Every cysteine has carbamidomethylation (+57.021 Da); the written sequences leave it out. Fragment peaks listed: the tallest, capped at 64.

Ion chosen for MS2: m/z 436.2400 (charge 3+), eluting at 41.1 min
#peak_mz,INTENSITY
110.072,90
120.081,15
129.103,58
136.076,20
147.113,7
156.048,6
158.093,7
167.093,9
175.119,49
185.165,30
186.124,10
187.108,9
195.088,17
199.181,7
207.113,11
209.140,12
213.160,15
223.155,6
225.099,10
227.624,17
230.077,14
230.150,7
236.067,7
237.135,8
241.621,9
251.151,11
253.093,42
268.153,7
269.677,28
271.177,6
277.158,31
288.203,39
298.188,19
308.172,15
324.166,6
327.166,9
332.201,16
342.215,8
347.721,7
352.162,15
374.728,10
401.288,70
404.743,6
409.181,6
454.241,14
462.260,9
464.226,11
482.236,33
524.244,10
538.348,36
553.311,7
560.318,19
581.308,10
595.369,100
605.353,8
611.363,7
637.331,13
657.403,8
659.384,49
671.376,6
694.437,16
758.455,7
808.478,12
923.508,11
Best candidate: HVFDNVGHLIR [firm]
Mods: none
Elemental formula: C59H91N19O15
Share of listed intensity explained: 52%
Bonds covered: 9 of 10
Organism: Homo sapiens
Precursor neutral mass: 1305.698 Da
Residues whose order the peaks leave open: H1-V2
Annotation:
* 175.119 = y1
* 288.203 = y2
* 401.288 = y3
* 538.348 = y4
* 269.677 = y4^2
* 595.369 = y5
* 298.188 = y5^2
* 694.437 = y6
* 347.721 = y6^2
* 808.478 = y7
* 404.743 = y7^2
* 923.508 = y8
* 462.260 = y8^2
* 237.135 = b2
* 158.093 = y1-NH3
* 271.177 = y2-NH3
* 209.140 = a2
* 167.093 = internal GH-CO
* 195.088 = internal GH
* 223.155 = internal HL-CO
* 230.077 = internal DN
* 251.151 = internal HL
* 308.172 = internal GHL
* 110.072 = imm H
* 120.081 = imm F

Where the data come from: Sample organism: Homo sapiens. Fragmentation type: HCD.